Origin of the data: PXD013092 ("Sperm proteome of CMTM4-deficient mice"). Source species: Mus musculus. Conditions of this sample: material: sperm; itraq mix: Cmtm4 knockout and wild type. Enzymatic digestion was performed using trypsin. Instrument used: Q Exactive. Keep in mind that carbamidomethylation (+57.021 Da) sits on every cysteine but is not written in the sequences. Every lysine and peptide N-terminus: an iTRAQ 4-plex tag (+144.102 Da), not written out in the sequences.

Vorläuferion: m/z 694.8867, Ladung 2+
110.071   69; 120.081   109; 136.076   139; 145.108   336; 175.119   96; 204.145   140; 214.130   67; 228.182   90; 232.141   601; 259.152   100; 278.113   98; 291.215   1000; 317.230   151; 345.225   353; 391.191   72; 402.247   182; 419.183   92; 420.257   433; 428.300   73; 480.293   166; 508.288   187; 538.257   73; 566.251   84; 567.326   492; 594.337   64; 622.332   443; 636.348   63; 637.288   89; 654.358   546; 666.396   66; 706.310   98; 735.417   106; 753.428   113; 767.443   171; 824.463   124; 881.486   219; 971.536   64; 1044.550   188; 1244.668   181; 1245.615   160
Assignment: SIYNISFEK (confident)
Mods: only the fixed ones | Matched intensity: 78% | Bonds covered: 8 of 8 | From protein: Zona pellucida-binding protein 1 (Zpbp, Q62522) | Species: Mus musculus | Neutral mass: 1387.759 Da | Termini: one end was not made by the enzyme | Stretches of unproven order: none
Annotated peaks:
* 120.081 = imm F
* 136.076 = imm Y
* 145.108 = whole tag
* 204.145 = a1
* 232.141 = b1
* 278.113 = int(YN)
* 291.215 = y1
* 317.230 = a2
* 345.225 = b2
* 402.247 = y2-18
* 420.257 = y2
* 480.293 = a3
* 508.288 = b3
* 567.326 = y3
* 594.337 = a4
* 622.332 = b4
* 636.348 = y4-18
* 654.358 = y4
* 735.417 = b5
* 767.443 = y5
* 881.486 = y6
* 1044.550 = y7